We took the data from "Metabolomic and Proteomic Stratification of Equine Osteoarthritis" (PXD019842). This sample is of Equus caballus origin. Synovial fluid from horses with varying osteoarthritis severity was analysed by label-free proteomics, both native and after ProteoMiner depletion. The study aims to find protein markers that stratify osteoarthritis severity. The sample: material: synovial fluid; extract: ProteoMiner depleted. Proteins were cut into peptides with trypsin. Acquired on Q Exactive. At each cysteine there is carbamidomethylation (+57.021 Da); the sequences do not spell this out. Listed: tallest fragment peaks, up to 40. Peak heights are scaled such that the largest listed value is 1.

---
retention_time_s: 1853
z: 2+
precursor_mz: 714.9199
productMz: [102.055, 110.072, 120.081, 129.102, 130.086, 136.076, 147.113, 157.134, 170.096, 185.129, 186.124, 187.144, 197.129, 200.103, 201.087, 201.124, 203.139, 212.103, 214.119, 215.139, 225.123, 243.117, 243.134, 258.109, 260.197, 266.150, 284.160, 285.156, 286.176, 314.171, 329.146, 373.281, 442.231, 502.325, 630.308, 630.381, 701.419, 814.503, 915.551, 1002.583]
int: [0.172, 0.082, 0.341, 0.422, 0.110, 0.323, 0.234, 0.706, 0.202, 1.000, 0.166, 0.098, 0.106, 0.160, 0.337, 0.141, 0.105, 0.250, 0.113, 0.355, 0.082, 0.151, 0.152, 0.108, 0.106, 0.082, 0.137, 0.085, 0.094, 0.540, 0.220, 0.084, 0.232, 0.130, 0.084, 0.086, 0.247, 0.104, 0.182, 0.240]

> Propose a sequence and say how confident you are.
* IAELSTIAQEIIK - very strong, 99%

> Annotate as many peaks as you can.
y1 147.11; y2 260.20; y3 373.28; y4 502.33; y5 630.38; y6 701.42; y7 814.50; y8 915.55; y9 1002.58; b2 185.13; b3 314.17; y1-H2O 129.10; y1-NH3 130.09; a2 157.13; a3 286.18; internal-TI-CO 187.14; internal-TI-H2O 197.13; internal-AQ 200.10; internal-AE 201.09; internal-LS 201.12; internal-TI 215.14; internal-EL-H2O 225.12; internal-EL 243.13; internal-QE 258.11; internal-AQE 329.15; internal-IAQE 442.23; imm. E 102.06

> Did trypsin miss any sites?
The peptide contains none.

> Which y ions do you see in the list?
y1, y2, y3, y4, y5, y6, y7, y8 and y9.